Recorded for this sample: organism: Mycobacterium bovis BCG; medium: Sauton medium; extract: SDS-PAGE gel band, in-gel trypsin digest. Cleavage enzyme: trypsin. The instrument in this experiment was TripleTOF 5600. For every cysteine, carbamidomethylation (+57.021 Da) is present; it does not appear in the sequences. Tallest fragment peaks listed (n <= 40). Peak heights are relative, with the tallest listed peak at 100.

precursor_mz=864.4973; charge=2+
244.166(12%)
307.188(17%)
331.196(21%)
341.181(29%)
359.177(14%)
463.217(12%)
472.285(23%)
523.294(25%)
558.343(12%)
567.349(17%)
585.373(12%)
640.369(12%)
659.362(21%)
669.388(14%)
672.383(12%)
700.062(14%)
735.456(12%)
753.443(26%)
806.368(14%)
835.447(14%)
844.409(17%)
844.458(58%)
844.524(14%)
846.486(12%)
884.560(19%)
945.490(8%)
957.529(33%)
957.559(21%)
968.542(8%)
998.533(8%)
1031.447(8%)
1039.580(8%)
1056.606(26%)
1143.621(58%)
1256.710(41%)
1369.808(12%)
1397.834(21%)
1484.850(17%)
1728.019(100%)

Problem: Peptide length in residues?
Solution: Length: 17 residues.

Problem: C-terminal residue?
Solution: It is lysine (K).

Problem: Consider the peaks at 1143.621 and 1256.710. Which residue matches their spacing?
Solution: A gap of 113.089 fits leucine or isoleucine (L/I), residue mass 113.084.

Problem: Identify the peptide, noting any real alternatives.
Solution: TASVLISVLNATNLSPK
Assignment confidence: almost certain, 99%
Other possibilities: n/a

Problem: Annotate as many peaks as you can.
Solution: 244.166 [y2], 331.196 [y3], 341.181 [b4-18], 472.285 [b5], 567.349 [b6-18], 659.362 [y6], 672.383 [b7], 753.443 [b8-18], 844.458 [y8], 884.560 [b9], 957.529 [y9], 1039.580 [y10-17], 1056.606 [y10], 1143.621 [y11], 1256.710 [y12], 1369.808 [y13], 1484.850 [b15]